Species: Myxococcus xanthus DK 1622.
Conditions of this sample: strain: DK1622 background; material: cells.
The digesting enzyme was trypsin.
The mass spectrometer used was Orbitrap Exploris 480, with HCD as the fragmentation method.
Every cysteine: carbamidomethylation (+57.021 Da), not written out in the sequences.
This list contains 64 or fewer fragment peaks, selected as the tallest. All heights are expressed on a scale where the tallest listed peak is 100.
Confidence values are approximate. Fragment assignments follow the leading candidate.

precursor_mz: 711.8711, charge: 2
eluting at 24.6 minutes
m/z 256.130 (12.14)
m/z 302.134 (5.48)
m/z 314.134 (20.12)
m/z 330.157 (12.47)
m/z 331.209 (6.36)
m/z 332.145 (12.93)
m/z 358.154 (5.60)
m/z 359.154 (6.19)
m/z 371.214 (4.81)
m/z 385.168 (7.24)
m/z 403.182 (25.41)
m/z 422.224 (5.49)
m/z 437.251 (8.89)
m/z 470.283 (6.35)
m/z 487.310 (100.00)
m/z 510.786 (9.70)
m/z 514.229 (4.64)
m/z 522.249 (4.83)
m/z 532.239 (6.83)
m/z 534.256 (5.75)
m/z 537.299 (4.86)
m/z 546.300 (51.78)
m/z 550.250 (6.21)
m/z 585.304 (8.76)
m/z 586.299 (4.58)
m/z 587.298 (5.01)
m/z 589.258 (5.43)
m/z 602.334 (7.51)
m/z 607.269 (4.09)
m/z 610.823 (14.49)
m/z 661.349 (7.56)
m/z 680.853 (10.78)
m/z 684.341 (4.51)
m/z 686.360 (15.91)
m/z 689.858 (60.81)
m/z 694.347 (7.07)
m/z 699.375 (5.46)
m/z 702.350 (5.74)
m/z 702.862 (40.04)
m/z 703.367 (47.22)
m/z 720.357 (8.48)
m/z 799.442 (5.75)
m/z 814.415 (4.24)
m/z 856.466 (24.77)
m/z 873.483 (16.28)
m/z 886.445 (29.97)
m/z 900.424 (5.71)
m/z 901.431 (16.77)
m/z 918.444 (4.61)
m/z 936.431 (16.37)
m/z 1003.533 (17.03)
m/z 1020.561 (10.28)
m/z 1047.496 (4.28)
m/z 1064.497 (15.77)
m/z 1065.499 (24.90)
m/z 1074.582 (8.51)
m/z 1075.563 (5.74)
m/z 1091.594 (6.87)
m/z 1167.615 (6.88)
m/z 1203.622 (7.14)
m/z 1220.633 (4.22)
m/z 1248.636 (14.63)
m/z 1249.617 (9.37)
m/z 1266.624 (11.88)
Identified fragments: 487.310 [y4], 602.334 [y5 +D], 873.483 [y8 +GLT], 437.251 [y8++], 1020.561 [y9 +F], 510.786 [y9++], 1091.594 [y10 +A], 546.300 [y10++], 1220.633 [y11 +E], 610.823 [y11++], 661.349 [y12++ +T], 332.145 [b3 +TTE], 403.182 [b4 +A], 550.250 [b5 +F], 607.269 [b6 +G], 720.357 [b7 +L], 936.431 [b9 +TD], 1248.636 [b12 +VGR], 371.214 [y3-NH3], 470.283 [y4-NH3], 585.304 [y5-NH3], 686.360 [y6-NH3], 799.442 [y7-NH3], 856.466 [y8-NH3], 1003.533 [y9-NH3], 1074.582 [y10-NH3], 537.299 [y10-H2O++], 1203.622 [y11-NH3], 314.134 [b3-H2O], 385.168 [b4-H2O], 532.239 [b5-H2O], 589.258 [b6-H2O], 702.350 [b7-H2O], 702.862 [parent-H2O++], 703.367 [parent-NH3++], 302.134 [int(TEA)]
Sequences that fit:
1. TTEAFGLTDVGRR (prob. 0.99)
Mods: none
Molecular formula: C60H99N19O21
Calculated monoisotopic mass: 1421.7263 Da
Share of listed intensity explained: 65%
Bonds covered: 10 of 12
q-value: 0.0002
Source protein: Protein phosphatase/cyclic nucleotide-binding domain protein (MXAN_4398, Q1D452)
Position in protein: 4-16
Protein's organism: Myxococcus xanthus
Order not fixed by the main ion series: V10-R12